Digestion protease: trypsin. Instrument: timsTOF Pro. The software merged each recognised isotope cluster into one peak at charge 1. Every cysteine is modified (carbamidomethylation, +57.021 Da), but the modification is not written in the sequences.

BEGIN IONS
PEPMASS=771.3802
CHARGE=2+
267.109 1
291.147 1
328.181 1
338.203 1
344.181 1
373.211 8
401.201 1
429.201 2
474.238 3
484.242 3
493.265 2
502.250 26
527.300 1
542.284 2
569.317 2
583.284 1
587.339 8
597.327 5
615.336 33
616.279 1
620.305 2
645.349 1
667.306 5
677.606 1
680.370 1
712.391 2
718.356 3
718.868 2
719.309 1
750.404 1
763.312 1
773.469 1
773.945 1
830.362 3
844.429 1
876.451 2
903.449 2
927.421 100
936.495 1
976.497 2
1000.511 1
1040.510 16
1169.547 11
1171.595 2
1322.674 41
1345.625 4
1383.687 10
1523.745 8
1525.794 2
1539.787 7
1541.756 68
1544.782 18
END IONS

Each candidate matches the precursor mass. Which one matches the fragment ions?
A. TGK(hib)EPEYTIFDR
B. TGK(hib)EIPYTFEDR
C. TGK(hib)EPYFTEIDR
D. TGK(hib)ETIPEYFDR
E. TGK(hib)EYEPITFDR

(B)
Matching b and y ions: 5 for A, 11 for B, 5 for C, 5 for D and 5 for E.

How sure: high, 90%
Interpreted peaks:
* 667.306 = y5
* 830.362 = y6
* 927.421 = y7
* 1040.510 = y8
* 1169.547 = y9
* 1383.687 = y10
* 373.211 = b3
* 502.250 = b4
* 615.336 = b5
* 712.391 = b6
* 976.497 = b8
* 484.242 = b4-H2O
* 597.327 = b5-H2O
* 587.339 = a5
* 1541.756 = precursor
* 344.181 = int(K(hib)E)
* 401.201 = int(GK(hib)E)